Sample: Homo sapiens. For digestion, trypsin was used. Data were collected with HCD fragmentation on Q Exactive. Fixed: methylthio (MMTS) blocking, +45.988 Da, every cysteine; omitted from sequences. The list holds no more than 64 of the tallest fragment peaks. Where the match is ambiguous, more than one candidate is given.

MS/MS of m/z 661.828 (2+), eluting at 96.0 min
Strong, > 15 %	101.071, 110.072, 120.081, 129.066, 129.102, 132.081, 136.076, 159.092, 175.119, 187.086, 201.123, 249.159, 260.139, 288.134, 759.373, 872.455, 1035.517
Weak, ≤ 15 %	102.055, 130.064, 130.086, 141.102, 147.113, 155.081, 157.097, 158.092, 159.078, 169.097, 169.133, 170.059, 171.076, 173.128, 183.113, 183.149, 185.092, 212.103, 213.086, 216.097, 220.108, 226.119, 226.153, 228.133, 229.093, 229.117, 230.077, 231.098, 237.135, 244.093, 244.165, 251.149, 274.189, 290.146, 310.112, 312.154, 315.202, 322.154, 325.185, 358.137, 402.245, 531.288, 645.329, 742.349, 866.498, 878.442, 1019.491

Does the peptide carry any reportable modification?
None to report.

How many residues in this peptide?
Residue count: 10.

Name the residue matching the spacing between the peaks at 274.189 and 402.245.
Gap 128.056: glutamine (Q), residue mass 128.059.

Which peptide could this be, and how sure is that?
  TWYINNEQVR (99%)

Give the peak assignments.
  101.07 imm Q
  102.06 imm E
  136.08 imm Y
  158.09 y1-NH3+
  159.09 imm W
  175.12 y1+
  216.10 internal-NE-CO
  228.13 internal-IN
  229.09 internal-NN
  244.09 internal-NE
  260.14 a2+
  274.19 y2+
  288.13 b2+
  358.14 internal-NNE
  402.25 y3+
  531.29 y4+
  645.33 y5+
  742.35 y6-NH3+
  759.37 y6+
  872.46 y7+
  1035.52 y8+

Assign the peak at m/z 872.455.
At m/z 872.455 the ion is y7+, which denotes the last 7 residues (INNEQVR), charge 1+.

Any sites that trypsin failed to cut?
No missed sites.

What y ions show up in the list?
y1, y2, y3, y4, y5, y6, y7 and y8.